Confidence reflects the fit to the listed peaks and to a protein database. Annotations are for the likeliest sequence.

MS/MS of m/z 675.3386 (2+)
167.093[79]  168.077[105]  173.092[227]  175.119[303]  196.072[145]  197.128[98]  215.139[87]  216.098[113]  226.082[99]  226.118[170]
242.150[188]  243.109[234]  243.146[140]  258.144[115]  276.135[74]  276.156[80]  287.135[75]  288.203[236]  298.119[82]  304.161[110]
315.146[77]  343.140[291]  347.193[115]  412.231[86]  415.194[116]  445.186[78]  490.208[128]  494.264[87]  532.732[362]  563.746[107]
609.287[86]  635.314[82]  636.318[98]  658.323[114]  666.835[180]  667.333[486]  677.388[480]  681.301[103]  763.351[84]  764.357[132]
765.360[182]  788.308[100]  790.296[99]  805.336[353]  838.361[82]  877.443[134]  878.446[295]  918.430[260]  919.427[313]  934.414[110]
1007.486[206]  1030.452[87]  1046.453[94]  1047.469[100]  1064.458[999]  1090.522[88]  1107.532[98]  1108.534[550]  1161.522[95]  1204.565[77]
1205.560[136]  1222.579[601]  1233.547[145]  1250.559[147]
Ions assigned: 175.119 y1 +R; 288.203 y2 +L; 635.314 y4 +EW[+31.9898]; 764.357 y5 +E; 877.443 y6 +L; 1107.532 y8 +TE; 243.146 b2 +KN; 226.118 b2-NH3
Top hit: KNTELEEW[+31.9898]LR [40%]; alternatively none of these [60%]

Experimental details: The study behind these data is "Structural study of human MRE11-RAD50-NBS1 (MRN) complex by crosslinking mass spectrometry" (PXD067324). The sample material stems from Homo sapiens. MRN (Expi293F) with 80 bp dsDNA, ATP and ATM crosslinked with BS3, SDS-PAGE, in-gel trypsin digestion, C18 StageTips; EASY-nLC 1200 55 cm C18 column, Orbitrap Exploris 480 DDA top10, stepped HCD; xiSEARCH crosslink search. Sample details: material: purified recombinant MRN complex with ATM and DNA; strain: Expi293F (expression host); treatment: BS3 crosslinking with 80 bp dsDNA, ATP and ATM; extract: in-gel trypsin digest. The protease here was trypsin. The experiment used Orbitrap Exploris 480 as its mass spectrometer. Fragments with a clear isotope pattern were recalculated as singly charged ions.